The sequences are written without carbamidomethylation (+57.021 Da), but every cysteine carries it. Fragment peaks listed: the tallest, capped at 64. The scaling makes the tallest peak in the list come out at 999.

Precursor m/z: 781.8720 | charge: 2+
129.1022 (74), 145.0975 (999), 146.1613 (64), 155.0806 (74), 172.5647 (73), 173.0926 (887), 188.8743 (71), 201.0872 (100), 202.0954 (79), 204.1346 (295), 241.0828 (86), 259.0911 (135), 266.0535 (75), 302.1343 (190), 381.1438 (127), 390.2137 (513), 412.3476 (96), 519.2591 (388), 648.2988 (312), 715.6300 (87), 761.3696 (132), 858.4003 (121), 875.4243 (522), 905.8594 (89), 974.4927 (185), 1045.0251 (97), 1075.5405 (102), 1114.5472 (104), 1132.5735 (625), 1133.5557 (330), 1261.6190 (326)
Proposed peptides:
1. TAEEGTVNLEEWGK, probability 0.99
Chemical formula: C67H103N17O26
Theoretical neutral mass: 1561.7260 Da
Matched intensity: 82%
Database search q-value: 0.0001
Precursor neutral mass: 1561.729 Da
Order not fixed by the main ion series: T1-A2, N8-L9, G13-K14
Matched peaks:
204.1346 y2
390.2137 y3
519.2591 y4
648.2988 y5
875.4243 y7
974.4927 y8
1075.5405 y9
1132.5735 y10
1261.6190 y11
173.0926 b2
302.1343 b3
129.1022 y1-H2O
858.4003 y7-NH3
1114.5472 y10-H2O
155.0806 b2-H2O
145.0975 a2
201.0872 internal-AE
241.0828 internal-EE-H2O
259.0911 internal-EE

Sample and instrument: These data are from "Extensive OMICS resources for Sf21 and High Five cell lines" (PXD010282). Species listed for the study: Spodoptera frugiperda and Trichoplusia ni. Recorded for this sample: strain: High Five; material: cells; extract: tryptic peptides, high pH reversed-phase prefractionated; method: MaxQuant Andromeda peak list, HCD FTMS. Protein cleavage by trypsin. Charge deconvolution was applied to those fragments whose charge was readable.